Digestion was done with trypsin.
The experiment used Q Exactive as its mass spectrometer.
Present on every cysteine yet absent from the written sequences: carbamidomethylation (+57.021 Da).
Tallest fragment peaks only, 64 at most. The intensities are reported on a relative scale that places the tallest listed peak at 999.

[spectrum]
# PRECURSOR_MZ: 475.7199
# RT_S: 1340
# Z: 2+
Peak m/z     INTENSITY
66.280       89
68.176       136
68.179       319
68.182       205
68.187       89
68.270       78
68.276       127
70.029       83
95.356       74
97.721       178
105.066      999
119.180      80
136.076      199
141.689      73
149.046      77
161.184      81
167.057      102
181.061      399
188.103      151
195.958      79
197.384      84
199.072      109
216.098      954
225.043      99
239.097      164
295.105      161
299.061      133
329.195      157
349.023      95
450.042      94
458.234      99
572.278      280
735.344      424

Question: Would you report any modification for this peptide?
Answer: No reportable modification.

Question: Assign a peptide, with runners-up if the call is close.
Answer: SQYNEGPR (confidence 0.99)

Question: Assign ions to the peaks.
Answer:
immonium Y: 136.076
a2: 188.103
b2-NH3: 199.072
b2: 216.098
y3: 329.195
y4: 458.234
y5: 572.278
y6: 735.344

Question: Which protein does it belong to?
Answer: 60S ribosomal protein L7a (CHLRE_12g529651v5, A0A2K3D4Q4), residues 153 to 160.